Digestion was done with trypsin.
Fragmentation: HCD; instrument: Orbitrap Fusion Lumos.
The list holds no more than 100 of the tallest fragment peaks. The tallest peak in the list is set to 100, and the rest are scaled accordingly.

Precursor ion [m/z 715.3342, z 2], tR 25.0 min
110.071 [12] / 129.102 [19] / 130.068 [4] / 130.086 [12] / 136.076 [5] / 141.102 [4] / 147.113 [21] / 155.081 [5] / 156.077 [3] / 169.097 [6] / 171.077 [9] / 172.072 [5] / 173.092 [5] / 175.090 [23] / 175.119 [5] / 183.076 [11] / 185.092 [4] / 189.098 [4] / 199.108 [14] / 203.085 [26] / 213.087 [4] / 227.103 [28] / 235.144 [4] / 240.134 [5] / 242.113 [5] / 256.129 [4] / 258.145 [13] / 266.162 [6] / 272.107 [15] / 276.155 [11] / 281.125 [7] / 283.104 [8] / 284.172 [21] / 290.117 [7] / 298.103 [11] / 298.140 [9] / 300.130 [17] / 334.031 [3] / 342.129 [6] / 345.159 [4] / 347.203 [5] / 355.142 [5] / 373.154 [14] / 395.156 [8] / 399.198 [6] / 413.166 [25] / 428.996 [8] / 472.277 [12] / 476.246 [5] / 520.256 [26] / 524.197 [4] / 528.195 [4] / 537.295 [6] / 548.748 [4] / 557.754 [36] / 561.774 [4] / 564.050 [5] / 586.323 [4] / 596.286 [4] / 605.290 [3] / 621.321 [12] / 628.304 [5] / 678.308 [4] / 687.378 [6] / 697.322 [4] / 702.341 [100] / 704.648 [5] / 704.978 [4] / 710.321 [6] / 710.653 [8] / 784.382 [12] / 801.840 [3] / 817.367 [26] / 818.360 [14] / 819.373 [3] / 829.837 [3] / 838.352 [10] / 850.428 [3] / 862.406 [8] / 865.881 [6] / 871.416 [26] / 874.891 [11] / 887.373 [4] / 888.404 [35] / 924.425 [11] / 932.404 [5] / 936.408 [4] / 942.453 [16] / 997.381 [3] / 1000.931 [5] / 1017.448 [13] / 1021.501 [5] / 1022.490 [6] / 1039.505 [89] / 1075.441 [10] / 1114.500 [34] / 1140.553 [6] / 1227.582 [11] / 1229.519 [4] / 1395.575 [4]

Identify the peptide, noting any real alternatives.
MASTPASYGNTTTK, firm

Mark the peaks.
y10	1039.505
b2	203.085
y10++	520.256
y8	871.416
a2	175.090
y1	147.113
y1-H2O	129.102
y9	942.453
b3-H2O	272.107
b4-H2O	373.154
y6	621.321
y1-NH3	130.086
y7	784.382
y12	1227.582
b3	290.117
y11	1140.553
imm(Y)	136.076
y10-H2O	1021.501
y11-H2O++	561.774
PAS internal	256.129
y12-H2O++	605.290

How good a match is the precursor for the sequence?
theoretical_mz=715.3350; error=-1.2 ppm.

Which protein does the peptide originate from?
Sec1 family domain-containing protein 1 (Scfd1, Q8BRF7), residues 499 to 512.

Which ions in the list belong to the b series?
b2 and b3.